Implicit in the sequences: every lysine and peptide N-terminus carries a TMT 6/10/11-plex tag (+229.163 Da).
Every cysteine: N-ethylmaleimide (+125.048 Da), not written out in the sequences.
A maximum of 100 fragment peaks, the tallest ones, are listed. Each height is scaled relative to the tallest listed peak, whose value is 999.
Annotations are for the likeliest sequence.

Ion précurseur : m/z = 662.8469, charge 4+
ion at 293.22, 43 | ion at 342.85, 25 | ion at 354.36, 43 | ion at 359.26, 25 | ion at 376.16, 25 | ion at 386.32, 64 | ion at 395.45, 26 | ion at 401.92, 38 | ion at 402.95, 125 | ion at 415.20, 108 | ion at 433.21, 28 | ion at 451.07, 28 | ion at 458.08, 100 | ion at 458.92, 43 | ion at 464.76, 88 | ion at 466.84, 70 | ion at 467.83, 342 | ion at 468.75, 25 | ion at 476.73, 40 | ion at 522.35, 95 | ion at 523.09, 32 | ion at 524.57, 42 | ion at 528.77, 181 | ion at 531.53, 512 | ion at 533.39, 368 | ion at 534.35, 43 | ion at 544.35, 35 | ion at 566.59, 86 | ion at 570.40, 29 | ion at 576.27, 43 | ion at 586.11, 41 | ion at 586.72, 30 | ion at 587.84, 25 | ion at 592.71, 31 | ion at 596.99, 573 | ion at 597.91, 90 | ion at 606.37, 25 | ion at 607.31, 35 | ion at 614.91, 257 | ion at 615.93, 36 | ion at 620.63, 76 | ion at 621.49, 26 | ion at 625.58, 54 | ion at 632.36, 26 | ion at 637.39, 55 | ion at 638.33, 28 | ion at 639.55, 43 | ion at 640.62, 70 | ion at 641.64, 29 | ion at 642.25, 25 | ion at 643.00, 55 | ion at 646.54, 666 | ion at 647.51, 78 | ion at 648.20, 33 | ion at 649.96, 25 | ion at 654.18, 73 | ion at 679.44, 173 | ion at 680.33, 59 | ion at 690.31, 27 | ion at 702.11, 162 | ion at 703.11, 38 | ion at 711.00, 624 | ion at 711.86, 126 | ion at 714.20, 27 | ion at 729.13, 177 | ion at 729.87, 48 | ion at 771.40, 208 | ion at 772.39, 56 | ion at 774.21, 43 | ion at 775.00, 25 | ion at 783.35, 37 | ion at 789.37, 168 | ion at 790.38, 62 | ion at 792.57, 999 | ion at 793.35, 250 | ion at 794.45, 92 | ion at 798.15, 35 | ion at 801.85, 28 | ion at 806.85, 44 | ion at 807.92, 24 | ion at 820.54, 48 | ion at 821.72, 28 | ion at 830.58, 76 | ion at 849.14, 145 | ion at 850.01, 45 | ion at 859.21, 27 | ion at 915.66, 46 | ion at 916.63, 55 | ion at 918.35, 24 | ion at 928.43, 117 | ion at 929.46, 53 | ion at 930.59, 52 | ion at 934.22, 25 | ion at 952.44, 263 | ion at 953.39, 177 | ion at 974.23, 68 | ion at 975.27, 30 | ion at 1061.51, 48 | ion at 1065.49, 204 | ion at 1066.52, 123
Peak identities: {"376.16": "y1", "433.21": "y2", "570.40": "y3", "402.95": "y5 2+", "1061.51": "y7", "531.53": "y7 2+", "596.99": "y8 2+", "646.54": "y9 2+", "711.00": "y10 2+", "792.57": "y11 2+", "528.77": "y11 3+", "849.14": "y12 2+", "566.59": "y12 3+", "544.35": "b3", "789.37": "b6", "952.44": "b7", "1065.49": "b8", "533.39": "b8 2+", "614.91": "b9 2+", "679.44": "b10 2+", "729.13": "b11 2+", "415.20": "y2-H2O", "771.40": "b6-H2O", "790.38": "b6 isotope", "953.39": "b7 isotope", "1066.52": "b8 isotope"}
What it could be:
  SLNSASYLYEVMEQPHHGK - 0.99
Modified residues: only the fixed ones
Chemical formula: C112[13C]8H184N28[15N]2O35S
Calculated mass: 2647.3470 Da
Precursor error: +4.3 ppm
Bond coverage: 12 of 18
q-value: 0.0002
From protein: Chondroitin sulfate proteoglycan 4 (Cspg4, Q8VHY0)
Taxon: Mus musculus
Order taken from the database: S1-N3, S4-S6, E13-Q14, P15-H16

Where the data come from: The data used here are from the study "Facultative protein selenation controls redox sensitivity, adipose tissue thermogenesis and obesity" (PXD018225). The sample was taken from Mus musculus. Peptides were generated by digestion with trypsin. Measured on LTQ Orbitrap Velos (CID). Fragment m/z values are accurate only to about 0.5.